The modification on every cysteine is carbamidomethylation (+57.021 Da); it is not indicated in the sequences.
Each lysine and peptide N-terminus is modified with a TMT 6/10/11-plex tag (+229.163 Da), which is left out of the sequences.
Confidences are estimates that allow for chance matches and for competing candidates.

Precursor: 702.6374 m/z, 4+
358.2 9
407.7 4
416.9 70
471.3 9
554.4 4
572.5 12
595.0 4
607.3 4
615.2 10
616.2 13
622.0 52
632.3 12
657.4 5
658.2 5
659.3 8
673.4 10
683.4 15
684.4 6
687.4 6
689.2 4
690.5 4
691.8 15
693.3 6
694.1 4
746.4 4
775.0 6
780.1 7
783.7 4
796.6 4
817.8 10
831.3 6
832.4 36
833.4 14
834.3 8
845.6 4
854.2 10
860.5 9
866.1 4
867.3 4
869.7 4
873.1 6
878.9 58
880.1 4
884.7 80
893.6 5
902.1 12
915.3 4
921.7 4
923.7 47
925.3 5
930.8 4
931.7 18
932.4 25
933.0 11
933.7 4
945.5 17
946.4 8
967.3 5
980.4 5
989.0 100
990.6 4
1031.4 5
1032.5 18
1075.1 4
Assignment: no confident match

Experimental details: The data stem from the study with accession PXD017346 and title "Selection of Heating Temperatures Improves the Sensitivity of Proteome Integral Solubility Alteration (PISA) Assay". Sample source (organism): Homo sapiens. Conditions of this sample: material: cell line lysate. Proteins were cut into peptides with trypsin. Peptides were fragmented with CID and the spectra were recorded on Orbitrap Fusion. The fragment scans are low resolution (about ±0.5 m/z).